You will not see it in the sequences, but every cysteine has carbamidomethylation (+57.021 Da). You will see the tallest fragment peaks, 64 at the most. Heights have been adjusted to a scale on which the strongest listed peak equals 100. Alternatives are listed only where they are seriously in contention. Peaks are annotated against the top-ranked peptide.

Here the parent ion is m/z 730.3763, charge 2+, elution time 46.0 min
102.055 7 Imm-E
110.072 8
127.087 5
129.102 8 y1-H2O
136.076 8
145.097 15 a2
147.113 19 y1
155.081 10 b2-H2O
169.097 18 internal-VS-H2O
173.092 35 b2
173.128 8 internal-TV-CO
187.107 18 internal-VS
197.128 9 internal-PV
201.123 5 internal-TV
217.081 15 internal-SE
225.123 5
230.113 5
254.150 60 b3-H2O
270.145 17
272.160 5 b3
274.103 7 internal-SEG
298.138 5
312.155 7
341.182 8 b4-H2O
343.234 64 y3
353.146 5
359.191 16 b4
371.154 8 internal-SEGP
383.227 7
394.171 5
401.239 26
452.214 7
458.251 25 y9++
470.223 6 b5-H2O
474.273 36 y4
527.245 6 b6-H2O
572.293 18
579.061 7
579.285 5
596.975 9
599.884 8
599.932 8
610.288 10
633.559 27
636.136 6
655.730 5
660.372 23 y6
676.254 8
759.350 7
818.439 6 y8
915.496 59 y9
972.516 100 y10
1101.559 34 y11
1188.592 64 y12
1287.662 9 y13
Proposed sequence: ATVSEGPSASVMPVK
Reliability: secure
Mods: none
Precursor mass error: -0.5 ppm
Cleavages seen: 10 of 14
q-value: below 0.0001
From protein: Phosphatidylinositol 4-phosphate 5-kinase type-1 alpha (Pip5k1a, P70182)
Measured neutral mass: 1458.738 Da
Order taken from the database: A1-T2, S8-A9, S10-V11, P13-V14

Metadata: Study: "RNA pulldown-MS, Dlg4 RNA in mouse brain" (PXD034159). Species of origin: Mus musculus. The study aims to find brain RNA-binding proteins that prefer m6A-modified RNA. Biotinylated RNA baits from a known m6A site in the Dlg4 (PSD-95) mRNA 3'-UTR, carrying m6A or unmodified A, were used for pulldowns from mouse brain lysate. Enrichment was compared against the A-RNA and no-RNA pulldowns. Adult mouse brain lysate incubated with 5'-biotin RNA probes (A or m6A) on streptavidin-agarose, washed, eluted with free biotin; LC-MS/MS on Q Exactive HF, some runs by MudPIT. Experimental condition: material: brain lysate; extract: RNA pulldown eluate (biotin elution). Cleavage enzyme: trypsin. Note that the instrument was Q Exactive HF.